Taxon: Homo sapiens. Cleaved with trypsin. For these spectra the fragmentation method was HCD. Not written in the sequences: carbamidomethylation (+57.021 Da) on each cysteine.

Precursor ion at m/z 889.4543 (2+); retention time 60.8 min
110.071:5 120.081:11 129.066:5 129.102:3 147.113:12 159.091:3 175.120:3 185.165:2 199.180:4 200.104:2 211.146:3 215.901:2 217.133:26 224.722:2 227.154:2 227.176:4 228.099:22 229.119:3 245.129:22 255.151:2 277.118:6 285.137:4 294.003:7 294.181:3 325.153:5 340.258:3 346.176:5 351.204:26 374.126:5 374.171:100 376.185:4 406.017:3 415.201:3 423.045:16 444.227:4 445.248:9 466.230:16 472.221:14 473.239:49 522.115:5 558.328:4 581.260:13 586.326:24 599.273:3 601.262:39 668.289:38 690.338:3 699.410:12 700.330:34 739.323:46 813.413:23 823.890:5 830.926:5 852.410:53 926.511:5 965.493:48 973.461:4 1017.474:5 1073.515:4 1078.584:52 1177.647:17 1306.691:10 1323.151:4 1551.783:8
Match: [Acetyl]-GQPFEVLIIASDDGFK
Conf.: confident, 99%
Mods: acetylation on the N-terminus
Elemental formula: C82H124N18O26
Matched intensity: 86%
From protein: Galectin-7 (LGALS7, P47929)
Location: 84-99
Species: Homo sapiens
Neutral mass: 1776.894 Da
What each peak is: [(147.113, "y1+"), (294.181, "y2+"), (351.204, "y3+"), (466.230, "y4+"), (581.260, "y5+"), (668.289, "y6+"), (739.323, "y7+"), (852.410, "y8+"), (965.493, "y9+"), (1078.584, "y10+"), (1177.647, "y11+"), (1306.691, "y12+"), (228.099, "b2+"), (325.153, "b3+"), (472.221, "b4+"), (601.262, "b5+"), (700.330, "b6+"), (813.413, "b7+"), (926.511, "b8+"), (129.102, "y1-H2O+"), (830.926, "y15-H2O++"), (200.104, "a2+"), (444.227, "a4+"), (199.180, "internal LI-CO"), (217.133, "internal PF-CO"), (227.176, "internal LI"), (229.119, "internal EV"), (245.129, "internal PF"), (277.118, "internal FE"), (340.258, "internal LII"), (374.171, "internal PFE"), (376.185, "internal FEV"), (473.239, "internal PFEV"), (586.326, "internal PFEVL"), (699.410, "internal PFEVLI"), (120.081, "Imm-F")]